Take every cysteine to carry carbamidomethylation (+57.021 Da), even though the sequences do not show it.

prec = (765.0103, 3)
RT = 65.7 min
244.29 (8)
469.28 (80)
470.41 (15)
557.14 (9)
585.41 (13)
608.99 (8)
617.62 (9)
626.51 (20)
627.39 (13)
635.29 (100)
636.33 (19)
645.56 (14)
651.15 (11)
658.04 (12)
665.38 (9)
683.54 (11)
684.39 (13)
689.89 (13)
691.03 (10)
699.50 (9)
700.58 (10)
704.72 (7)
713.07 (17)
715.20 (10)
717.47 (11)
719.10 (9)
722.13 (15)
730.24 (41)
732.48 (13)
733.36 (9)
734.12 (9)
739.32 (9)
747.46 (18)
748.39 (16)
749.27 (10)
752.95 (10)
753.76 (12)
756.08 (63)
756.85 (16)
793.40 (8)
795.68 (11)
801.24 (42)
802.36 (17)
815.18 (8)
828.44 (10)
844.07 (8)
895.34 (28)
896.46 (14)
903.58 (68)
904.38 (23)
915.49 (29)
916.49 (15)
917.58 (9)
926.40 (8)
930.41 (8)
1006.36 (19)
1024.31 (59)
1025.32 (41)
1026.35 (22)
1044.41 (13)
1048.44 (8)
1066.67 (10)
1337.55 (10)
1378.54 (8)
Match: [+42.0106]-SDDKPFYEPQESDEDPKPK [secure]
Modified residues: acetylation on the N-terminus
Calculated mass: 2292.0070 Da
Bonds covered: 12 of 18
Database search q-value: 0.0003
Measured neutral mass: 2292.009 Da
Order not fixed by the main ion series: P9-Q10, D13-D15, P16-K17, P18-K19
Annotated peaks: 244.29 y2, 469.28 y4, 470.41 y4 isotope, 585.41 b5, 635.29 y11^2+, 645.56 y16^3+, 689.89 b11^2+, 715.20 b6-17, 722.13 y18^3+, 732.48 b6, 828.44 y7, 895.34 b7, 896.46 b7 isotope, 903.58 y15^2+, 915.49 y8, 916.49 y8 isotope, 1006.36 b8-18, 1024.31 b8, 1025.32 b8 isotope, 1044.41 y9, 1378.54 b11

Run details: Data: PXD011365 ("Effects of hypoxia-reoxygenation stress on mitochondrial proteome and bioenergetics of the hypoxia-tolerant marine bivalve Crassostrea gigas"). Species: Magallana gigas. Conditions of this sample: material: gill mitochondria; extract: phosphoprotein-enriched mitochondrial proteins. Digestion protease: trypsin. Tandem mass spectra were obtained by CID. Fragment masses are of low resolution, good to about 0.5 m/z.